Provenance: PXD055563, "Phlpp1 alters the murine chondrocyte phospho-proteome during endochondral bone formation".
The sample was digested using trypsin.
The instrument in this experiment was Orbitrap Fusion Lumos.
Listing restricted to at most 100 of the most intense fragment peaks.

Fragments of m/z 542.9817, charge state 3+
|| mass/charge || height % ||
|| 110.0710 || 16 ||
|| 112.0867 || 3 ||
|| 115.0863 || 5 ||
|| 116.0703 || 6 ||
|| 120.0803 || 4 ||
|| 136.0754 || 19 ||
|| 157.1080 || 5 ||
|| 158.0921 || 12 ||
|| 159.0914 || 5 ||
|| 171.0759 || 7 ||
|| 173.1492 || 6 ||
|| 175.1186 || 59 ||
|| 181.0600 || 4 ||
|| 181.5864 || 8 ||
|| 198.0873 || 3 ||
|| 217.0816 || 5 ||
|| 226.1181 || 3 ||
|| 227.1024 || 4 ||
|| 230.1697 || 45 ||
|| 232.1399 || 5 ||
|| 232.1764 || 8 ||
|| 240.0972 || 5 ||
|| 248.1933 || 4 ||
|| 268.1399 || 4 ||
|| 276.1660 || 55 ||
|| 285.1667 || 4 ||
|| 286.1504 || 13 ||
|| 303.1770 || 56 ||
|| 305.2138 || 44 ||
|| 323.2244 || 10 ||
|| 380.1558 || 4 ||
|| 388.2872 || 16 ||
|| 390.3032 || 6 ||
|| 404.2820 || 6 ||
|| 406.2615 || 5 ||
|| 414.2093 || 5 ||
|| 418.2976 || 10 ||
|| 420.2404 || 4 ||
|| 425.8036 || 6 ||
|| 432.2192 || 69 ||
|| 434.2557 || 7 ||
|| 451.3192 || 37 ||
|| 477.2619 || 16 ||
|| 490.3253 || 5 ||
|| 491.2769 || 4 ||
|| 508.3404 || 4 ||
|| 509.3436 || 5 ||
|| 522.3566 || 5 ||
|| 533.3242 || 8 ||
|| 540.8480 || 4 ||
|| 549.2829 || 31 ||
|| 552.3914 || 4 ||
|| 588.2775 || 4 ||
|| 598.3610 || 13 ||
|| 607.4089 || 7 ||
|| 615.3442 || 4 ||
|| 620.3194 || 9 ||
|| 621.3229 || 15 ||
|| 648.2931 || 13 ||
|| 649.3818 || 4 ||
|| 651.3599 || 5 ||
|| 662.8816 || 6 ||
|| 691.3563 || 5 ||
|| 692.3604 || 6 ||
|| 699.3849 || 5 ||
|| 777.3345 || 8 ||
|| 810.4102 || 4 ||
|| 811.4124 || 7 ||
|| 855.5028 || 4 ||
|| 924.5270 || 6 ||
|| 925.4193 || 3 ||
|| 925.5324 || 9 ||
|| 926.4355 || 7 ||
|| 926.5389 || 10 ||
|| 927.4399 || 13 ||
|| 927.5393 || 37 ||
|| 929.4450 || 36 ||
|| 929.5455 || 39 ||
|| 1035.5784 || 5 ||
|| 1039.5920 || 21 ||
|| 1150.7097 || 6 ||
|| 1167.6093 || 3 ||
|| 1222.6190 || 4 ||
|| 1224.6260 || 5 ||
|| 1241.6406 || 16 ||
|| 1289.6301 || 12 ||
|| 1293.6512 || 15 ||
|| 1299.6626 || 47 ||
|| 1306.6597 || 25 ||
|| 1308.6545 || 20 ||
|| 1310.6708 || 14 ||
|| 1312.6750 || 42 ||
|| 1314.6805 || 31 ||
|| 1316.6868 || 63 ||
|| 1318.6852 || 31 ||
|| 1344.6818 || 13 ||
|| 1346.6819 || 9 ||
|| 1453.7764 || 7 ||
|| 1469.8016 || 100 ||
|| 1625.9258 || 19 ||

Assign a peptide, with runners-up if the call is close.
(+304.21)-IK(+304.21)ETDEQR, probability 99%

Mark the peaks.
y3 = 432.2192, y1 = 175.1186, y2 = 303.1770, whole tag = 305.2138, y5 = 648.2931, b5++ = 598.3610, y2-NH3 = 286.1504, y1-NH3 = 158.0921, b1 = 418.2976, y6 = 777.3345, a1 = 390.3032, b6++ = 662.8816, b2++ = 425.8036, b3++ = 490.3253, y3-H2O = 414.2093, y1-H2O = 157.1080, y2-H2O = 285.1667, b4++ = 540.8480, R-NH3 immonium = 112.0867